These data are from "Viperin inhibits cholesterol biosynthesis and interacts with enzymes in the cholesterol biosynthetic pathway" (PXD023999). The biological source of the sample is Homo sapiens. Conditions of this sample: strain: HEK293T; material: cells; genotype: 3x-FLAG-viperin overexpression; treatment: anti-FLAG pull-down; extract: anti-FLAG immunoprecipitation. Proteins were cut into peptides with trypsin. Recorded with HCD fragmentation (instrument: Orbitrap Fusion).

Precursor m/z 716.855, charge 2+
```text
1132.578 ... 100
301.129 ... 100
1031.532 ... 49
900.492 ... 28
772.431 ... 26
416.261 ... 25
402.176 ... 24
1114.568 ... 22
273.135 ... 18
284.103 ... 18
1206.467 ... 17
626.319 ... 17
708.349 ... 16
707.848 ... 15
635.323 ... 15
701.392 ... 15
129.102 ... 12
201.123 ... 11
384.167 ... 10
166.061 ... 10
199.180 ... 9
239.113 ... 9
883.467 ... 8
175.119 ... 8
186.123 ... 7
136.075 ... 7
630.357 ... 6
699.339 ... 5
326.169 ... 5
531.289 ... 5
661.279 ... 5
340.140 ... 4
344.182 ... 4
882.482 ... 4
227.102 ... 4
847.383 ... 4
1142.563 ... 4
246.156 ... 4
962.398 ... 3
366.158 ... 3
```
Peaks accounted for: y1 = 175.119, y2 = 246.156, y4 = 416.261, y5 = 531.289, y6 = 630.357, y7 = 701.392, y8 = 772.431, y9 = 900.492, y10 = 1031.532, y11 = 1132.578, y12++ = 635.323, b2 = 301.129, b3 = 402.176, b5 = 661.279, y9-H2O = 882.482, y9-NH3 = 883.467, y11-H2O = 1114.568, y12-H2O++ = 626.319, b3-H2O = 384.167, a2 = 273.135, precursor-H2O++ = 707.848, internal HT = 239.113, Imm-Y = 136.075, precursor-H2O++ isotope = 708.349
Top candidate: YHTMQAAVDAVAR
Est. probability: 0.99
Mods: none
Intensity explained: 81%
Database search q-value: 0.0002
From protein: Nucleolar complex protein 4 homolog (NOC4L, Q9BVI4)
Protein positions: 182-194
Species: Homo sapiens
Precursor neutral mass: 1431.695 Da
Stretches of unproven order: A10-V11